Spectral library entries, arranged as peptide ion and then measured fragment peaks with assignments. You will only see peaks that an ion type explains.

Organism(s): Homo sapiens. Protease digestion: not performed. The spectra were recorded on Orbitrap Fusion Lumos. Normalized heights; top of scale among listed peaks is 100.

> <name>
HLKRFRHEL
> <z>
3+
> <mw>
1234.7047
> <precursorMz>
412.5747
# ProductMz;intensity;Ion
110.071;14;Imm-H
132.102;1;y1
223.155;5;a2
243.133;2;y2-H2O
251.149;4;b2
398.201;1;y3
701.372;2;y5
821.489;2;b6-NH3
838.515;5;b6
840.449;1;y6-NH3
857.476;1;y6
947.577;4;a7
958.547;6;b7-NH3
968.547;6;y7-NH3
975.570;6;b7
985.565;29;y7
1081.623;7;y8-NH3
1087.586;5;b8-NH3
1098.650;49;y8
1235.707;100;p
Confidence: 99%

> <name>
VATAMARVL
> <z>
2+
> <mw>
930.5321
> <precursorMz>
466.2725
# ProductMz;intensity;Ion
104.053;2;Imm-M
132.101;6;y1
143.118;21;a2
145.097;12;int(AT-CO)
155.081;3;int(AT-H2O)
171.113;22;b2
173.092;10;int(AT)
254.149;6;b3-H2O
272.160;6;b3
325.186;2;b4-H2O
342.187;1;b7-H2O²⁺
372.213;3;y7-H2O²⁺
458.307;32;y4
589.348;64;y5
660.384;44;y6
701.374;2;b7
743.421;2;y7-H2O
761.432;100;y7
814.456;44;y8-H2O
832.469;41;y8
Confidence: 99%

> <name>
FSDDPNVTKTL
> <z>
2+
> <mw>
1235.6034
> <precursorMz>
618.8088
# ProductMz;intensity;Ion
120.081;88;Imm-F
132.102;5;y1
207.113;44;a2
212.103;9;int(PN)
230.150;18;int(TK)
233.148;17;y2
235.107;37;b2
311.170;11;int(PNV)
318.092;6;int(SDD)
332.124;5;b3-H2O
350.134;11;b3
361.243;13;y3
386.731;6;y7²⁺
412.218;11;int(PNVT)
462.292;21;y4
465.159;19;b4
540.314;23;int(PNVTK)
561.360;4;y5
641.361;16;int(PNVTKT)
754.443;5;y7-H2O
772.455;100;y7
775.324;16;b7
876.367;5;b8
887.481;14;y8
1002.503;34;y9
1071.526;6;y10-H2O
1089.543;45;y10
Confidence: 99%

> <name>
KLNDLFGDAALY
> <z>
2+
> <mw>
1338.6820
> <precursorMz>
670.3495
# ProductMz;intensity;Ion
120.081;6;Imm-F
136.076;11;Imm-Y
157.133;2;int(AL-CO)
182.081;19;y1
185.128;2;int(AL)
205.096;1;int(FG)
295.165;15;y2
343.160;2;int(LND)
471.254;2;b4
479.232;1;b9-NH3²⁺
523.267;2;b10²⁺
584.338;5;b5
731.408;3;b6
903.456;23;b8
974.492;38;b9
1017.531;7;a10
1027.515;6;b10-H2O
1028.503;2;b10-NH3
1045.530;100;b10
1130.614;2;a11
1141.593;2;b11-NH3
1158.611;24;b11
Confidence: 99%